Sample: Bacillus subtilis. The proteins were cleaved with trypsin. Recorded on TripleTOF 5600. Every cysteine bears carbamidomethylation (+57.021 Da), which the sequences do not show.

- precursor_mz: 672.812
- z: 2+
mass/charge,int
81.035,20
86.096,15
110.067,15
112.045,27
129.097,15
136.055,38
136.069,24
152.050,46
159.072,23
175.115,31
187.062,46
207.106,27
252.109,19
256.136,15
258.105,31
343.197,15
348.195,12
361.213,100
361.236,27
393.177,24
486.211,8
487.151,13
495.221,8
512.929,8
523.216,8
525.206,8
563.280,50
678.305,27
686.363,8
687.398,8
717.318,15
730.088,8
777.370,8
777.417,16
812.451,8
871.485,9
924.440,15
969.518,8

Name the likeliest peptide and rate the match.
GEAYFVDSN[Deamidated]SVR (confidence 98%)

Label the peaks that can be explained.
y3 = 361.213 | y5 = 563.280 | y6 = 678.305 | y7 = 777.370 | y8 = 924.440 | b3 = 258.105

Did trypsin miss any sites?
No missed cleavages.

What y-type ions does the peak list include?
y3, y5, y6, y7 and y8.

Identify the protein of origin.
Dihydrolipoyl dehydrogenase (pdhD, P21880), residues 117 to 128.

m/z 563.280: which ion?
m/z 563.280 is due to y5, that is, the last 5 residues (SNSVR), charge 1+.